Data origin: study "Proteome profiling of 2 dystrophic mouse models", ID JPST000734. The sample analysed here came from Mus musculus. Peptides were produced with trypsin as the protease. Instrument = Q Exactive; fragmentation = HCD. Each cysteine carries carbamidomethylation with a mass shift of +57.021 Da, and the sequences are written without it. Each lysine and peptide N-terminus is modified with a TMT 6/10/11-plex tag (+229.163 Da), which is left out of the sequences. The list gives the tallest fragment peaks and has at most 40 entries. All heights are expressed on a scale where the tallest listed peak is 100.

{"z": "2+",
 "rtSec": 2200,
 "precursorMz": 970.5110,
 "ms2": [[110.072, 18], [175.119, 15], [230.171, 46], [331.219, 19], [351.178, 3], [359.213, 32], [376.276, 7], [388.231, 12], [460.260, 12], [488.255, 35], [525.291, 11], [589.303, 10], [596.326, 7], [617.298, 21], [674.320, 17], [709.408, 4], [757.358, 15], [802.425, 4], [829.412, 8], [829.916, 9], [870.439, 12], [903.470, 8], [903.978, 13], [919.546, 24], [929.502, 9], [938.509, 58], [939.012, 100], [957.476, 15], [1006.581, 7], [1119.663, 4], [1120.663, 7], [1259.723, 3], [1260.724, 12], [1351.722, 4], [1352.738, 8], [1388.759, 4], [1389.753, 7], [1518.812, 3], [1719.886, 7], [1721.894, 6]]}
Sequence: EEEGM(ox)LSPILAHGGVR
Confidence in the match: 0.99
Mods: oxidation on M5; Error: +2.0 ppm; Explained intensity: 82%; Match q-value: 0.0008; Stretches of unproven order: P8-I9, G13-V15
Peak labels: p-CH4SO^2+ 13C 939.012, p-CH4SO^2+ 938.509, tag ion 230.171, b2 488.255, b1 359.213, y9 919.546, b3 617.298, a1 331.219, imm(H) 110.072, b4 674.320, b5-CH4SO 757.358, b7-CH4SO 957.476, y1 175.119, y4 388.231, a2 460.260, b6-CH4SO 870.439, y5 525.291, a3 589.303, y10 1006.581, y6 596.326, b11-CH4SO 1351.722, y7 709.408, y14-CH4SO 1388.759, y11 1119.663, internal-HGGV 351.178, y13-CH4SO 1259.723